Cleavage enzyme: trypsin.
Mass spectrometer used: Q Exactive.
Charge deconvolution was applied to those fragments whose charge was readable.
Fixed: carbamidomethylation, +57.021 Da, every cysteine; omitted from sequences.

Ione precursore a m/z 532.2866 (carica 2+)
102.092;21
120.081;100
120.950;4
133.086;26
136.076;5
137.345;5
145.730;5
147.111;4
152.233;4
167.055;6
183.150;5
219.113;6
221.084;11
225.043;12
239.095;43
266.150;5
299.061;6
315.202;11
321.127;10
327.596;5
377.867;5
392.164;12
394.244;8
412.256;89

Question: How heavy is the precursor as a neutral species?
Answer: It is 1062.559 Da, since (m/z − 1.00728) × 2 gives that value.

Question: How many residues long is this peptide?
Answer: Residue count: 9.

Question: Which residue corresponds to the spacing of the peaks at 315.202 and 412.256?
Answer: The peaks are 97.054 apart, matching proline (P) with residue mass 97.053.

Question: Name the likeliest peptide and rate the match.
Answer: (+42.01)-MFAFLPPAK
Probability: 99%

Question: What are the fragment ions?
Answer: 120.081 (imm F), 147.111 (y1), 219.113 (int(FA)), 266.150 (int(PPA)), 315.202 (y3), 321.127 (b2), 392.164 (b3), 394.244 (y4-H2O), 412.256 (y4)